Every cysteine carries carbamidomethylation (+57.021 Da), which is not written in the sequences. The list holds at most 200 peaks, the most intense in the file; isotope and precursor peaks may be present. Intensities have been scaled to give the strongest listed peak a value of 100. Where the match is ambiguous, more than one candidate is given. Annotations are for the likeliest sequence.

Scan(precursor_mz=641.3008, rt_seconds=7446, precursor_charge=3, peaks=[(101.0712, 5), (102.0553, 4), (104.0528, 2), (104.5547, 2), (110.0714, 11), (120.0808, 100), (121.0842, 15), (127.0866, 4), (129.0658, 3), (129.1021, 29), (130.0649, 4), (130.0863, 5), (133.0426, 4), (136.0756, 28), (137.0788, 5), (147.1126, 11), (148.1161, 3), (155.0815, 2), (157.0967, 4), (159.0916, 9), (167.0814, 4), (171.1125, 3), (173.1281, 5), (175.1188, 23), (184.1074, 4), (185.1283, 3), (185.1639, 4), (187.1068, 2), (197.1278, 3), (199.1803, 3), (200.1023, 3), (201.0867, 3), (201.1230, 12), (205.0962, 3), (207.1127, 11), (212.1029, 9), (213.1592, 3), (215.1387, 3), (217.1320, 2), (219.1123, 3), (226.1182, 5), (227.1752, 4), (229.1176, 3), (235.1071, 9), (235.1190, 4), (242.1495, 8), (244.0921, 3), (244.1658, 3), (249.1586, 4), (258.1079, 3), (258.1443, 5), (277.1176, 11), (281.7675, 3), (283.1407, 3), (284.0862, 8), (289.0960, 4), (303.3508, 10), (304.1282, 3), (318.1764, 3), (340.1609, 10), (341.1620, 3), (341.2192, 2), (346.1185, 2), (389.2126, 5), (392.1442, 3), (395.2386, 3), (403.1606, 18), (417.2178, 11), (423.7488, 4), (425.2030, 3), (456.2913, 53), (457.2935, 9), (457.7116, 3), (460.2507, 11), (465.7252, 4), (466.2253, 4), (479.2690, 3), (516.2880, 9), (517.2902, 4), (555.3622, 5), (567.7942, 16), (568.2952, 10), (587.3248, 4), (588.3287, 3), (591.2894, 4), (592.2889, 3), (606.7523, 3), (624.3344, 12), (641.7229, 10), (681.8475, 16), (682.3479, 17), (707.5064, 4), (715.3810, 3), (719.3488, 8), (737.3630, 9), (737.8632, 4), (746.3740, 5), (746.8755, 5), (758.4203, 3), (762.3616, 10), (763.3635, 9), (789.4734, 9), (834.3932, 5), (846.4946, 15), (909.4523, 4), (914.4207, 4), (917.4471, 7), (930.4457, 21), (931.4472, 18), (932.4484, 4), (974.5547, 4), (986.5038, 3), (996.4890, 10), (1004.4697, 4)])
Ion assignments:
175.1188 → y1 +R
456.2913 → y4 +PAL
555.3622 → y5 +V
789.4734 → y7 +PH
395.2386 → y7 2+
846.4946 → y8 +G
423.7488 → y8 2+
974.5547 → y9 +Q
567.7942 → y10 2+ +C
624.3344 → y11 2+ +L
681.8475 → y12 2+ +D
746.3740 → y13 2+ +E
284.0862 → b3 +[Gln->pyro-Glu]-QGD
479.2690 → y9-NH3 2+
737.3630 → y13-H2O 2+
283.1407 → int(QGP)
346.1185 → int(CQG)
392.1442 → int(DFE)
101.0712 → immonium Q
102.0553 → immonium E
110.0714 → immonium H
120.0808 → immonium F
133.0426 → immonium C(cam)
121.0842 → immonium F isotope
457.2935 → y4 isotope
568.2952 → y10 2+ isotope
682.3479 → y12 2+ isotope
737.8632 → y13-H2O 2+ isotope
746.8755 → y13 2+ isotope
Call: [Gln->pyro-Glu]-QGDFEDLCQGPHVPALR (0.99)
Formula: C83H124N24O27S
Theoretical neutral mass: 1920.8788 Da
Mass error: +0.9 ppm
Bond coverage: 11 of 16
Observed mass: 1920.881 Da
Order not shown by the fragments: Q1-D3, P11-H12, P14-L16

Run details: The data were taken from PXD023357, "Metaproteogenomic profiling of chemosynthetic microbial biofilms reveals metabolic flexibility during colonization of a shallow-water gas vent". Experimental condition: organism: microbial mat metagenome (Epsilon- and Gammaproteobacteria); material: filamentous microbial biofilm; setting: shallow-water marine gas vent, about 3 m depth; extract: total protein, Laemmli buffer and urea, in-gel trypsin digest; method: label-free nanoLC-MS/MS, C18, Q Exactive HF, data-dependent acquisition. Proteins were digested with trypsin.